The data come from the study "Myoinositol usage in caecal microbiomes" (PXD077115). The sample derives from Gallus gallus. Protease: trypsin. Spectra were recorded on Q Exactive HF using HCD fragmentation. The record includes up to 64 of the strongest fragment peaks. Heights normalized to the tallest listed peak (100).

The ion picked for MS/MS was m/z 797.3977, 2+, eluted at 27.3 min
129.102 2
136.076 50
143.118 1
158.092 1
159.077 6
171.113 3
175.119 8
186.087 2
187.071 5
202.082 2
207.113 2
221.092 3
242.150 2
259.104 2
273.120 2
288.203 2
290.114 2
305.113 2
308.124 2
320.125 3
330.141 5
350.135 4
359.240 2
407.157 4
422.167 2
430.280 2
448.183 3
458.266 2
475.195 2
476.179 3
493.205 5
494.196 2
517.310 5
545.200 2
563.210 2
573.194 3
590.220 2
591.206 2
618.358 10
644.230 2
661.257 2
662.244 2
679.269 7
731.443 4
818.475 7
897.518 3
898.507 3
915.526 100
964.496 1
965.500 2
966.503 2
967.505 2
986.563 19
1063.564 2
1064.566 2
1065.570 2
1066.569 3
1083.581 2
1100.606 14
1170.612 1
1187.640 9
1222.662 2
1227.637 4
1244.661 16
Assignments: 175.119 y1 | 288.203 y2 | 359.240 y3 | 430.280 y4 | 517.310 y5 | 618.358 y6 | 731.443 y7 | 818.475 y8 | 915.526 y9 | 458.266 y9^2+ | 986.563 y10 | 1100.606 y11 | 1187.640 y12 | 1244.661 y13 | 187.071 b2 | 350.135 b3 | 407.157 b4 | 679.269 b7 | 158.092 y1-NH3 | 897.518 y9-H2O | 898.507 y9-NH3 | 1083.581 y11-NH3 | 1170.612 y12-NH3 | 1227.637 y13-NH3 | 476.179 b5-H2O | 590.220 b6-H2O | 591.206 b6-NH3 | 661.257 b7-H2O | 662.244 b7-NH3 | 159.077 a2 | 186.087 int. NA | 202.082 int. SN | 221.092 int. YG | 259.104 int. GSN | 273.120 int. SNA | 290.114 int. YGS-H2O | 308.124 int. YGS | 330.141 int. GSNA | 422.167 int. YGSN | 136.076 imm(Y)
Proposed peptides:
1. DAYGSNAPSLTSAALR (almost certain, 99%)
PTMs: none | Chemical formula: C67H108N20O25 | Bond coverage: 14 of 15